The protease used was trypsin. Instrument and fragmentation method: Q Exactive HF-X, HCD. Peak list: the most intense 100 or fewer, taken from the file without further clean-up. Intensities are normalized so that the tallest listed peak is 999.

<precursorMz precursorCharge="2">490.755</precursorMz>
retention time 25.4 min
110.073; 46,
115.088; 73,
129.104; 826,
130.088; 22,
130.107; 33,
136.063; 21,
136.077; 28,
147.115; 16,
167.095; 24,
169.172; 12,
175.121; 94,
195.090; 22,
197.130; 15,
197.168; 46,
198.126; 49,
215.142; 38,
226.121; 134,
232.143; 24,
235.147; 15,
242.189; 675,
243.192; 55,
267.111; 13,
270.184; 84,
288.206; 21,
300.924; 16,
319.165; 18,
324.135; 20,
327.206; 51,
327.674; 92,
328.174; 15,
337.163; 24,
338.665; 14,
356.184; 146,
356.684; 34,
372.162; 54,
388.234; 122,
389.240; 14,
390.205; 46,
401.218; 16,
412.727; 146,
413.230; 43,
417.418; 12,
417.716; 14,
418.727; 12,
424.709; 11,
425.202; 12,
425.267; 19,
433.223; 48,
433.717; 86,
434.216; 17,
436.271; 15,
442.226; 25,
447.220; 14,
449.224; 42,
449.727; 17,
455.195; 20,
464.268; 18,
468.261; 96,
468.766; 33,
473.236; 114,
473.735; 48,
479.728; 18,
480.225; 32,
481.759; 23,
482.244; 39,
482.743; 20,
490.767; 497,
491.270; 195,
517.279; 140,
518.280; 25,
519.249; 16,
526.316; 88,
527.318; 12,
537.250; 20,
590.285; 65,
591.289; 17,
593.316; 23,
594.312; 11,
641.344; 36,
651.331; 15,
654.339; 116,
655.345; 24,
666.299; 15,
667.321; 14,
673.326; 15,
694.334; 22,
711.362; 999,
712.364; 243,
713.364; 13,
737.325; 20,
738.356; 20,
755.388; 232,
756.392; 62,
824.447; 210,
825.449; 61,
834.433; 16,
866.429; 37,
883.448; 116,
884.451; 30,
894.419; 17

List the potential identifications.
PQNDTHIR
Estimated confidence: near certain

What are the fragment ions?
110.073 = immonium H | 175.121 = y1 | 198.126 = a2 | 226.121 = b2 | 288.206 = y2 | 425.267 = y3 | 433.223 = y7-H2O^2 | 433.717 = y7-NH3^2 | 434.216 = y7-NH3^2 M+1 | 442.226 = y7^2 | 455.195 = b4 | 482.244 = p-NH3^2 | 482.743 = p-NH3^2 M+1 | 526.316 = y4 | 527.318 = y4 M+1 | 641.344 = y5 | 738.356 = y6-NH3 | 755.388 = y6 | 756.392 = y6 M+1 | 866.429 = y7-NH3 | 883.448 = y7 | 884.451 = y7 M+1

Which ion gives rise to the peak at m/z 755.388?
At m/z 755.388 the ion is y6, which denotes the last 6 residues (NDTHIR), charge 1+.

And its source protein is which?
Putative tRNA (cytidine(34)-2'-O)-methyltransferase (KII88_04310, A0AB35FYV3, Leuconostoc gelidum), residues 127 to 134 (not unique: other genes encoding it, 1).

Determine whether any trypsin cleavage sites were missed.
None.